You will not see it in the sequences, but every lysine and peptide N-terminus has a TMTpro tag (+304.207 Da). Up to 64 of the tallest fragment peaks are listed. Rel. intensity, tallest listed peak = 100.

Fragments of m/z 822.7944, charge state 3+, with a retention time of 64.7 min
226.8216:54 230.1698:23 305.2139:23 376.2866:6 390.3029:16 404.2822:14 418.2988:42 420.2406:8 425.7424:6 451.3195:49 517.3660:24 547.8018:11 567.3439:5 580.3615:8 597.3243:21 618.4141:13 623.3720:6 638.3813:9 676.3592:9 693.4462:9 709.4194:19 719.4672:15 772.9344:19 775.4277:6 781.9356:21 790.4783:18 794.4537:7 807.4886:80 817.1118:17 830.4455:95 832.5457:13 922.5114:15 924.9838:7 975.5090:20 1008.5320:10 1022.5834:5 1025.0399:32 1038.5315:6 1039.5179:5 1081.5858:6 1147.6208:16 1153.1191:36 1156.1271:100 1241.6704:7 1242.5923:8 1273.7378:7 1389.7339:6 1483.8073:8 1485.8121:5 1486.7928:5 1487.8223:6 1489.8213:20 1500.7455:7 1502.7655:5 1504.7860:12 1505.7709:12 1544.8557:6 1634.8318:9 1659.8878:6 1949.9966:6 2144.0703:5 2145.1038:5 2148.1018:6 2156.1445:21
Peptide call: IVTTLGPATDRDN[+0.9840]NLEK, firm
Mods: deamidation on N13; Explained intensity: 51%; Cleavages seen: 11 of 16; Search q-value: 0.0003; Neutral mass: 2465.361 Da; Order not shown by the fragments: G6-D10, R11-D12
Labelled peaks: 451.32 = y_1, 580.36 = y_2, 693.45 = y_3, 807.49 = y_4, 922.51 = y_5, 597.32 = y_7++, 1634.83 = y_12, 924.98 = y_14++, 1950.00 = y_15, 975.51 = y_15++, 1025.04 = y_16++, 418.30 = b_1, 517.37 = b_2, 618.41 = b_3, 719.47 = b_4, 832.55 = b_5, 1273.74 = b_10, 1544.86 = b_12, 772.93 = b_12++, 1659.89 = b_13, 830.45 = b_13++, 1008.53 = b_16++, 390.30 = a_1, 817.11 = p-NH3+++, 305.21 = tag ion

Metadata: Proteins were subjected to digestion with trypsin. Instrument | Orbitrap Fusion Lumos.